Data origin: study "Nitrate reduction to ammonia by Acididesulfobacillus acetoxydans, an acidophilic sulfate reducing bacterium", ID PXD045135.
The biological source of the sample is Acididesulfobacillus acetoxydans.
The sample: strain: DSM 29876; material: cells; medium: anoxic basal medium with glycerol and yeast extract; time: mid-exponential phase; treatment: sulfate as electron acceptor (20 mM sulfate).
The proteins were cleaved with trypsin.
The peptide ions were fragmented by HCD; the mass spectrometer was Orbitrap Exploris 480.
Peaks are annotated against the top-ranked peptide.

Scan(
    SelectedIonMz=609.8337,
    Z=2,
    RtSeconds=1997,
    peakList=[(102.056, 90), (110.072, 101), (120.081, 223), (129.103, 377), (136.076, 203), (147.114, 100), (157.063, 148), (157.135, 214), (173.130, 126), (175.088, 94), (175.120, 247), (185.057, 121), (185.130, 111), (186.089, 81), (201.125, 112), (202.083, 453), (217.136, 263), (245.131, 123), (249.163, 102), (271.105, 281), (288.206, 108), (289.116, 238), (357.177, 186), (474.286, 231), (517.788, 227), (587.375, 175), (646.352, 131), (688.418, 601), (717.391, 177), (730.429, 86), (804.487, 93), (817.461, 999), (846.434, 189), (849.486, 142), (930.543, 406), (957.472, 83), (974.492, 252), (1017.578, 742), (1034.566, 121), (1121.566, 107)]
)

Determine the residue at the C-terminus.
Arginine, i.e. R.

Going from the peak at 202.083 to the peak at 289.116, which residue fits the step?
The match is serine (S): gap 87.033, residue mass 87.032.

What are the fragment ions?
102.056: imm. E | 173.130: int SL-CO | 175.120: y1 | 185.057: b2-NH3 | 201.125: int SL | 202.083: b2 | 271.105: b3-H2O | 288.206: y2 | 289.116: b3 | 474.286: y3 | 587.375: y4 | 688.418: y5 | 817.461: y6 | 930.543: y7 | 1017.578: y8

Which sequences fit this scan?
SNSLETLWLR
Probability: 0.99
Runners-up: n/a

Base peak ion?
m/z 817.461 is labelled y6, which refers to the last 6 residues (ETLWLR), charge 1+.

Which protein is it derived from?
Glycosyl transferase group 1 (DEACI_0251, A0A8S0Y1L7), residues 76 to 85.

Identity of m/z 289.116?
m/z 289.116 is identified as b3, representing the first 3 residues (SNS), charge 1+.